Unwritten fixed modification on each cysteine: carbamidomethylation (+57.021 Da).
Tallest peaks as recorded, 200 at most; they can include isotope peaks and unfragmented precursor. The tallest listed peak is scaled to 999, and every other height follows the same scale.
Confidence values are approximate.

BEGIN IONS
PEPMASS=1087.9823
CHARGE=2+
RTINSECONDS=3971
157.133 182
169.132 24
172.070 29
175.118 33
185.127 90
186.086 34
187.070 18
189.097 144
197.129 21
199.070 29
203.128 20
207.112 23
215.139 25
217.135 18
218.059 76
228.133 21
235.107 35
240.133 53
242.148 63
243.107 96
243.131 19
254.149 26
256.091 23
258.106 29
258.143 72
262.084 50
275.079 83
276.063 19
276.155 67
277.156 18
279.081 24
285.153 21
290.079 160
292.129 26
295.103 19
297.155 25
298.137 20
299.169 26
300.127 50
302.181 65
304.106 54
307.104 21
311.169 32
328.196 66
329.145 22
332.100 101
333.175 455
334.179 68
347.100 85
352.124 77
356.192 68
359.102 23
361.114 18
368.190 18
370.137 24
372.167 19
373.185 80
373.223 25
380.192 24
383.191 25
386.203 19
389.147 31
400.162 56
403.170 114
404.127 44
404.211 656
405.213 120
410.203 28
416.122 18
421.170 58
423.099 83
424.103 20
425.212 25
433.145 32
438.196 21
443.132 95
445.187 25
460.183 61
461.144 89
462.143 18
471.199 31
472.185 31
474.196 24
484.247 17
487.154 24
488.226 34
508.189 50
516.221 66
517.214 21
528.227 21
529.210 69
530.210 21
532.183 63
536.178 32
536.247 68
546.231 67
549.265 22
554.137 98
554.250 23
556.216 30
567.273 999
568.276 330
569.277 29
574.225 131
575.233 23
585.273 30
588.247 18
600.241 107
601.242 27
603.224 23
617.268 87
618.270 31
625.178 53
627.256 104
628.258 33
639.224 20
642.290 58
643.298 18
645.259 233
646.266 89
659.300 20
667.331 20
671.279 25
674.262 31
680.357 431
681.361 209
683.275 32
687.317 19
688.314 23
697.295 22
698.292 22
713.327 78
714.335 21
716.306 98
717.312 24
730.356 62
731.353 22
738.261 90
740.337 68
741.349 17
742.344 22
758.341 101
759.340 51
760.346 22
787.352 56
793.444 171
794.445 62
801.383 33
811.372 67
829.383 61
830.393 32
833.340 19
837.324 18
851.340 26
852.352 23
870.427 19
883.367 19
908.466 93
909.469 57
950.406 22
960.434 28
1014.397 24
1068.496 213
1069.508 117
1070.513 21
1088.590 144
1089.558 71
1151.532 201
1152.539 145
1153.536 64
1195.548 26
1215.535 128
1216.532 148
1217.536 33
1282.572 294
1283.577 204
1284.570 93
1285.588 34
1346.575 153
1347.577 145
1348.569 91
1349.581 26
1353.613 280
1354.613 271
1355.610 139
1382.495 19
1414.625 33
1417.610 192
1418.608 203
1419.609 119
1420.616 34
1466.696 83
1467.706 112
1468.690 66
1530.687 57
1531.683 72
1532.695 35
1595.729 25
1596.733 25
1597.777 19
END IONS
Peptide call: ALGGGCELAMM(ox)CDIIYAGEK (confidence 99%)
Modified residues: oxidation on M11
Calculated monoisotopic mass: 2173.9516 Da
Explained intensity: 72%
Bonds covered: 17 of 19
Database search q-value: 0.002
Neutral mass: 2173.950 Da
Order not fixed by the main ion series: A1-L2, E19-K20
Interpreted peaks: 157.133 (a2), 172.070 (internal-GGG), 185.127 (b2), 187.070 (internal-GE), 207.112 (internal-YA-CO), 215.139 (internal-EL-CO), 218.059 (internal-GC), 228.133 (internal-LGG), 235.107 (internal-YA), 242.148 (b3), 243.131 (internal-EL), 258.106 (internal-AGE), 258.143 (y2-H2O), 262.084 (internal-CE-CO), 275.079 (internal-GGC), 276.063 (internal-CD), 276.155 (y2), 277.156 (internal-IY), 279.081 (internal-MM(ox)), 285.153 (internal-LGGG), 290.079 (internal-CE), 292.129 (internal-YAG), 299.169 (b4), 328.196 (a5), 332.100 (internal-GGGC), 333.175 (y3), 334.179 (y3 13C), 347.100 (internal-GCE), 356.192 (b5), 386.203 (y4-H2O), 389.147 (internal-CDI), 404.211 (y4), 405.213 (internal-IYAG), 421.170 (internal-YAGE), 423.099 (internal-M(ox)CD), 424.103 (internal-M(ox)CD 13C), 460.183 (internal-GCEL), 474.196 (internal-CELA), 488.226 (a6), 516.221 (b6), 536.178 (internal-M(ox)CDI), 549.265 (y5-H2O), 554.137 (internal-MM(ox)CD), 567.273 (y5), 568.276 (y5 13C), 569.277 (y5 13C2), 617.268 (a7), 618.270 (a7 13C), 627.256 (b7-H2O), 628.258 (b7-H2O 13C), 645.259 (b7), 646.266 (b7 13C), 680.357 (y6), 681.361 (y6 13C), 740.337 (b8-H2O), 758.341 (b8), 759.340 (b8 13C), 760.346 (b8 13C2), 793.444 (y7), 794.445 (y7 13C), 801.383 (a9), 811.372 (b9-H2O), 829.383 (b9), 830.393 (b9 13C), 908.466 (y8), 909.469 (y8 13C), 960.434 (b10), 1068.496 (y9), 1069.508 (y9 13C), 1070.513 (y9 13C2), 1151.532 (y10-CH4SO), 1152.539 (y10-CH4SO 13C), 1153.536 (y10-CH4SO 13C2), 1215.535 (y10), 1216.532 (y10 13C), 1217.536 (y10 13C2), 1282.572 (y11-CH4SO), 1283.577 (y11-CH4SO 13C), 1284.570 (y11-CH4SO 13C2), 1346.575 (y11), 1347.577 (y11 13C), 1348.569 (y11 13C2), 1349.581 (y11 13C3), 1353.613 (y12-CH4SO), 1354.613 (y12-CH4SO 13C), 1355.610 (y12-CH4SO 13C2), 1382.495 (b13), 1417.610 (y12), 1418.608 (y12 13C), 1419.609 (y12 13C2), 1420.616 (y12 13C3), 1466.696 (y13-CH4SO), 1467.706 (y13-CH4SO 13C), 1530.687 (y13), 1531.683 (y13 13C), 1532.695 (y13 13C2), 1595.729 (y14-CH4SO), 1596.733 (y14-CH4SO 13C)

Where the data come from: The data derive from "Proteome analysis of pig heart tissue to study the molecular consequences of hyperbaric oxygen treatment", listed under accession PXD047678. Derived from Sus scrofa domesticus. Proteolysis was carried out with trypsin. MS instrument: Q Exactive | fragmentation: HCD.